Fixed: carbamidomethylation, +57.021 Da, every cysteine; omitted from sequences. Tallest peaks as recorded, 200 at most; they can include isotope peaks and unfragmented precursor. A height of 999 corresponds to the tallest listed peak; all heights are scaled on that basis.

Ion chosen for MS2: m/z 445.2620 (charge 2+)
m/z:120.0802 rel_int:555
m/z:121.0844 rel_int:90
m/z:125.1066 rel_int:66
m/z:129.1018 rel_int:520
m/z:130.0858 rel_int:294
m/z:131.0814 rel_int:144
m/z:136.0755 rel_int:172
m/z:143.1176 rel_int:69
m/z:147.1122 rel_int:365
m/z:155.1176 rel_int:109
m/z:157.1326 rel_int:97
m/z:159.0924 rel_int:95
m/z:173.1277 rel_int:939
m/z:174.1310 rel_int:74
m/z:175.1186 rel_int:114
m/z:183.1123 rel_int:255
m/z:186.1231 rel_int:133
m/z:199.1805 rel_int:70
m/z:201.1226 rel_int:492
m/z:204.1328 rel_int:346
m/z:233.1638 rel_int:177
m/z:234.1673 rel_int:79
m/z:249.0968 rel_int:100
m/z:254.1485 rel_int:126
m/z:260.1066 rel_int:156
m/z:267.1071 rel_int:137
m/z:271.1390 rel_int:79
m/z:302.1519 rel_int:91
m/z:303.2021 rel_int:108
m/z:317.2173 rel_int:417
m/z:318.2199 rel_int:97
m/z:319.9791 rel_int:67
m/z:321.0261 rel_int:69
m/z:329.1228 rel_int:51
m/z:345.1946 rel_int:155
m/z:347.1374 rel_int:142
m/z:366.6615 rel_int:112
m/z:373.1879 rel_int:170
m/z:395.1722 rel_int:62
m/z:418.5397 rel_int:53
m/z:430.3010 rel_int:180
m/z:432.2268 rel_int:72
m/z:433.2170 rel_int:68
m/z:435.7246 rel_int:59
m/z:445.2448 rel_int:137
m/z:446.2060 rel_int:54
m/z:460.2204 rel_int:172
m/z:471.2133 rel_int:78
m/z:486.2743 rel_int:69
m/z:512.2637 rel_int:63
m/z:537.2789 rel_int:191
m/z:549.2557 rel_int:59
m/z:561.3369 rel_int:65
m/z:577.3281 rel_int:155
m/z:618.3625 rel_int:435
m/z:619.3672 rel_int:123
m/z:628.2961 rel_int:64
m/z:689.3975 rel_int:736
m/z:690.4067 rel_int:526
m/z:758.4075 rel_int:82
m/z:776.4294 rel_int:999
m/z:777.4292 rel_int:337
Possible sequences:
  LSAGMIIGK: secure
Chemical formula: C39H72N10O11S | Explained intensity: 68% | Backbone bonds with an ion: 8 of 8 | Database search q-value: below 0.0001 | Source protein: K Homology domain-containing protein (fubl-2, Q23487) | Residues: 249-257 | Taxon: Caenorhabditis elegans | Neutral mass: 888.509 Da | Order not shown by the fragments: none
Peaks accounted for:
ion	m/z
y1	147.1122
y2	204.1328
y3	317.2173
y4	430.3010
y5	561.3369
y6	618.3625
y7	689.3975
y8	776.4294
b2	201.1226
b5	460.2204
y1-H2O	129.1018
y1-NH3	130.0858
y2-H2O	186.1231
b2-H2O	183.1123
b3-H2O	254.1485
a2	173.1277
a5	432.2268
internal-AGM	260.1066
internal-GMI	302.1519
internal-SAGM	347.1374
internal-AGMI	373.1879
a2 isotope	174.1310
y3 isotope	318.2199
y6 isotope	619.3672
y7 isotope	690.4067
y8 isotope	777.4292

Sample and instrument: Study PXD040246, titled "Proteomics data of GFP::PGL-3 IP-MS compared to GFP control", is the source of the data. The biological source of the sample is Caenorhabditis elegans. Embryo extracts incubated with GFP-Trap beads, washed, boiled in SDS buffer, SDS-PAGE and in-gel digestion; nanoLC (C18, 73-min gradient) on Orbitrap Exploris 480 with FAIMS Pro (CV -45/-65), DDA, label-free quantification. Recorded for this sample: material: embryos; treatment: heat stress (26 °C); extract: GFP-Trap immunoprecipitation. Digested with trypsin. Run on Orbitrap Exploris 480, fragmented with HCD.